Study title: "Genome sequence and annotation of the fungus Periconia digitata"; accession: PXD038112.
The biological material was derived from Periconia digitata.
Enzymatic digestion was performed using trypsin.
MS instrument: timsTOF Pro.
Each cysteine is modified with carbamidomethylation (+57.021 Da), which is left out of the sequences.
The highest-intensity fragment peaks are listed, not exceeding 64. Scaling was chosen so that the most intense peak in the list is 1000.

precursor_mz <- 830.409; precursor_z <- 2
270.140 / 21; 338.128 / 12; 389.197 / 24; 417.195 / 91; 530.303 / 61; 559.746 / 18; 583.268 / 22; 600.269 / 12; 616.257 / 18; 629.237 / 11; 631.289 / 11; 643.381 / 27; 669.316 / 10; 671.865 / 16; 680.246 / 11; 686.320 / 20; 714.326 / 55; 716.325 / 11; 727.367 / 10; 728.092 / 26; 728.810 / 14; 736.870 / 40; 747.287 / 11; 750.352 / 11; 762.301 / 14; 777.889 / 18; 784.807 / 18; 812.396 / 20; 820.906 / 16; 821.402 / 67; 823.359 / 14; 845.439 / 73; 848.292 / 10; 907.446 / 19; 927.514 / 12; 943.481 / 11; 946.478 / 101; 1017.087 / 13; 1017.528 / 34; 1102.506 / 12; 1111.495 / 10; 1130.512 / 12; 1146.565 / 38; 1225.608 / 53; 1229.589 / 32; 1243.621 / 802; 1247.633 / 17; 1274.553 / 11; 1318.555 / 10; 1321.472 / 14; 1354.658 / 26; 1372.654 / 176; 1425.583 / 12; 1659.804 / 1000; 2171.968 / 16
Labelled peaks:
m/z 1659.804: parent
m/z 1243.621: y11
m/z 1372.654: y12
m/z 946.478: y8
m/z 417.195: b4
m/z 845.439: y7
m/z 821.402: parent-H2O(2+)
m/z 530.303: y4
m/z 714.326: b7
m/z 1225.608: y11-H2O
m/z 1146.565: y10
m/z 1017.528: y9
m/z 1229.589: b12
m/z 643.381: y5
m/z 1354.658: y12-H2O
m/z 389.197: a4
m/z 270.140: b3-H2O
m/z 777.889: y14-H2O(2+)
m/z 1130.512: b11
m/z 727.367: y13-H2O(2+)
Sequence: STVEPEATDSIVQQR
Probability correct: 0.99
Molecular formula: C68H114N20O28; Calculated mass: 1658.8111 Da; Intensity explained: 84%; Bonds covered: 9 of 14; From protein: Uncharacterized protein (PDIGIT_LOCUS14016, A0A9W4UR73); Protein positions: 223-237; Residues whose order the peaks leave open: S1-V3, D9-S10, Q13-R15